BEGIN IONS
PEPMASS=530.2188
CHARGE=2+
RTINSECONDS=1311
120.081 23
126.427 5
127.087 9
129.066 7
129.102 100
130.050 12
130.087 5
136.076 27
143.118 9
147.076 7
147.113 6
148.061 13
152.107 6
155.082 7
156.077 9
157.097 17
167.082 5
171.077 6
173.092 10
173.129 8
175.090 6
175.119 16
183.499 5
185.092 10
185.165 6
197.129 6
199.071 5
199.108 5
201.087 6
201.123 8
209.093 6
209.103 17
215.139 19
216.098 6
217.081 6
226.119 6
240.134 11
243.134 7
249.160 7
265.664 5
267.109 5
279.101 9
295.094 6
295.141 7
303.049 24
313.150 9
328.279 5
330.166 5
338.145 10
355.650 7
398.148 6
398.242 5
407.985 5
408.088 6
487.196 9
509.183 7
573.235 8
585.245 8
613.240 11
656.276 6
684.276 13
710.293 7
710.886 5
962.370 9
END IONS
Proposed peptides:
#1 PSQMEHAME (confidence 0.99)
Modifications: none | Theoretical neutral mass: 1058.4161 Da | Intensity explained: 19% | Taxon: Homo sapiens | Neutral mass: 1058.423 Da | Specificity: one end was not made by the enzyme | Order taken from the database: M4-E5
Matched peaks: {"130.050": "y1-H2O", "148.061": "y1", "157.097": "a2", "167.082": "b2-H2O", "185.092": "b2", "279.101": "y2", "295.141": "b3-H2O", "313.150": "b3", "355.650": "b6 2+", "487.196": "y4", "573.235": "b5", "710.293": "b6", "962.370": "y8"}

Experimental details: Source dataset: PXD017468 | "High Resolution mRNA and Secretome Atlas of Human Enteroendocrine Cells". Source organism: Homo sapiens. Sample conditions: material: organoid conditioned medium; treatment: forskolin; dose: 10 µM; time: 24 h secretion after 5 days differentiation; extract: 10 kDa filtrate, endogenous peptides. Digested with trypsin. Acquisition: HCD on Q Exactive HF.